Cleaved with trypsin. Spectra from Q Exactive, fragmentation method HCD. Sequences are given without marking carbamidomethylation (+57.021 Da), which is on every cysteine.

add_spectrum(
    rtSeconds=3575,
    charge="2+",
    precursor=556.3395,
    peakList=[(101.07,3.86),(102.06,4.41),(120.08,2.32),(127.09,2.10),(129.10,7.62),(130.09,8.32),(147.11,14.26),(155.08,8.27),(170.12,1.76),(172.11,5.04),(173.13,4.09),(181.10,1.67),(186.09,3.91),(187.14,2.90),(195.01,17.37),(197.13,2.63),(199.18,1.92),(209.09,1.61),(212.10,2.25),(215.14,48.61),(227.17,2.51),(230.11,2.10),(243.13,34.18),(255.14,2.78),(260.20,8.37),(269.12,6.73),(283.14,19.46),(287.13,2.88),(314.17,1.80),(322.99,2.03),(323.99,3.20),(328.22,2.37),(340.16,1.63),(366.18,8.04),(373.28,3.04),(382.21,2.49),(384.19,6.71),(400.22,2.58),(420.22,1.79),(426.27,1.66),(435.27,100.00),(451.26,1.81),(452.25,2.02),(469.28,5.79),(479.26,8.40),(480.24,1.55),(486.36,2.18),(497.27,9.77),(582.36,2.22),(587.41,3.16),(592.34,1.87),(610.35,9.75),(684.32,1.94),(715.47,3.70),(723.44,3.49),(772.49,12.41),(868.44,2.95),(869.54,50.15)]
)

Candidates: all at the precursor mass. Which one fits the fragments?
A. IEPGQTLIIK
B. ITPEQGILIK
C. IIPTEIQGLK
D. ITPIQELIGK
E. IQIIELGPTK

IEPGQTLIIK, option A. b and y ions matched to peaks: 10 for A, 5 for B, 3 for C, 2 for D and 1 for E.

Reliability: high, 99%
Annotated peaks:
- 147.11: y1 +K
- 260.20: y2 +I
- 373.28: y3 +I
- 486.36: y4 +L
- 587.41: y5 +T
- 715.47: y6 +Q
- 772.49: y7 +G
- 869.54: y8 +P
- 435.27: y8^2
- 243.13: b2 +IE
- 129.10: y1-H2O
- 130.09: y1-NH3
- 426.27: y8-H2O^2
- 215.14: a2
- 127.09: internal-PG-CO
- 155.08: internal-PG
- 186.09: internal-GQ
- 199.18: internal-LI-CO
- 212.10: internal-QT-H2O
- 227.17: internal-LI
- 230.11: internal-QT
- 269.12: internal-GQT-H2O
- 283.14: internal-PGQ
- 287.13: internal-GQT
- 328.22: internal-TLI
- 384.19: internal-PGQT
- 400.22: internal-GQTL
- 497.27: internal-PGQTL
- 610.35: internal-PGQTLI
- 101.07: imm. Q
- 102.06: imm. E